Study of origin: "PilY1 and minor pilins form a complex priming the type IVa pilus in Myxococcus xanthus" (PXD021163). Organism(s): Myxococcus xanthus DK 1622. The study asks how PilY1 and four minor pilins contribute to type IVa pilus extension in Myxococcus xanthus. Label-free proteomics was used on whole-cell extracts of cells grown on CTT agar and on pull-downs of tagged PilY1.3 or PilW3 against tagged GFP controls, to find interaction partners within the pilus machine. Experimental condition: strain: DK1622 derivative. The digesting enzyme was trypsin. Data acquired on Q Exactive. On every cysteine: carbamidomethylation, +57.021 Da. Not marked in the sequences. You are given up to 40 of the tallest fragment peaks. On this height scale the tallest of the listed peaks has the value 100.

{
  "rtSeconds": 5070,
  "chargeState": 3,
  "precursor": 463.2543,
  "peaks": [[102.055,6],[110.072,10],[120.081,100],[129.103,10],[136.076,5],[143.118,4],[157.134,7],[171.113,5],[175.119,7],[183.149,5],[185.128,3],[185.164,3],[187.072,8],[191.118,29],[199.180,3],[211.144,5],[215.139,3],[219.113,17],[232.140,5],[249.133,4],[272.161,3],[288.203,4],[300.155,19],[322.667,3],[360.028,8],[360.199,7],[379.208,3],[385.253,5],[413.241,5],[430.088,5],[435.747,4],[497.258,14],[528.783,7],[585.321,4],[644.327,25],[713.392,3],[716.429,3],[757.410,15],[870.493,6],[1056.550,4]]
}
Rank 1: FALGELLFHQGR
Assignment confidence: 99%
Theoretical neutral mass: 1386.7408 Da; Bonds covered: 9 of 11; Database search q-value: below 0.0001; Protein match: Tetratricopeptide repeat protein (MXAN_7338, Q1CVX2); Measured neutral mass: 1386.741 Da
Peak annotations: immonium F 120.08; a2 191.12; y5 644.33; internal-LGE 300.16; b2 219.11; y6 757.41; y4 497.26; immonium H 110.07; internal-GE 187.07; y3 360.20; y9++ 528.78; y1 175.12; internal-AL-CO 157.13; y7 870.49; immonium E 102.06; y2 232.14; internal-LG 171.11; internal-LGEL 413.24; y10++ 585.32; y9 1056.55; y4++ 249.13; internal-LG-CO 143.12; y7++ 435.75; y5++ 322.67; internal-AL 185.13; y6++ 379.21